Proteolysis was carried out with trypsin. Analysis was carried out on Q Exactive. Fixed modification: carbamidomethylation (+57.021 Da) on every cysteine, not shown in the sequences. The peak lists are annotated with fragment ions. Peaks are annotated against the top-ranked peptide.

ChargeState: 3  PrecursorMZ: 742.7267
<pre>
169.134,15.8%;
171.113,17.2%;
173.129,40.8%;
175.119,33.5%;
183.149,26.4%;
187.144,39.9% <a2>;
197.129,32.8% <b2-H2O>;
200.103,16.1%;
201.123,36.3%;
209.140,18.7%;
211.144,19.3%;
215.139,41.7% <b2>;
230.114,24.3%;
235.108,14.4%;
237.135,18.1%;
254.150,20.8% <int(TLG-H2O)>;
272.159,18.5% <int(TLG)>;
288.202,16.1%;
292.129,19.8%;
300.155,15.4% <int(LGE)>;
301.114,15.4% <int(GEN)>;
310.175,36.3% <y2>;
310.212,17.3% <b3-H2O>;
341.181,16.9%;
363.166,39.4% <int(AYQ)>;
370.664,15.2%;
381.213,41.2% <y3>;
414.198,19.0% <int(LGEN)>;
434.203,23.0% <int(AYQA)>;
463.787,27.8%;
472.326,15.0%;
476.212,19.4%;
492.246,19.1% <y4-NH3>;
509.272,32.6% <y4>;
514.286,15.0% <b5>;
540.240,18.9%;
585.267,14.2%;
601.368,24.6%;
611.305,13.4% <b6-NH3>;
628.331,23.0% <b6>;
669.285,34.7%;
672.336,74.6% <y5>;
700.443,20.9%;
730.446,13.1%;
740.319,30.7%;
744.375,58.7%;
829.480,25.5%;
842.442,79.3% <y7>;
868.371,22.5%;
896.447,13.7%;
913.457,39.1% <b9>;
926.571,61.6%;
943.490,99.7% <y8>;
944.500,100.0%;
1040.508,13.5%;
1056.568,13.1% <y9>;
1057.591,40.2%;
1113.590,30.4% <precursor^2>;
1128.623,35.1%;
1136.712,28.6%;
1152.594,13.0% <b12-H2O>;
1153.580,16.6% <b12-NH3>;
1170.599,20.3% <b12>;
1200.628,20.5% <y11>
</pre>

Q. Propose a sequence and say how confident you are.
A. LTLGENIGDLSGLTVAYQAYK
Assignment confidence: 99%
Further peaks fit a co-eluting peptide: HVSESEAQTQALDEVEALLR (3+, m/z 742.37): y1 175.119, b2 237.135, y2 288.202, y4 472.326, b5 540.240, y5 601.368, b6 669.285, b7 740.319, y7 829.480, y8 944.500, y9 1057.591, y10 1128.623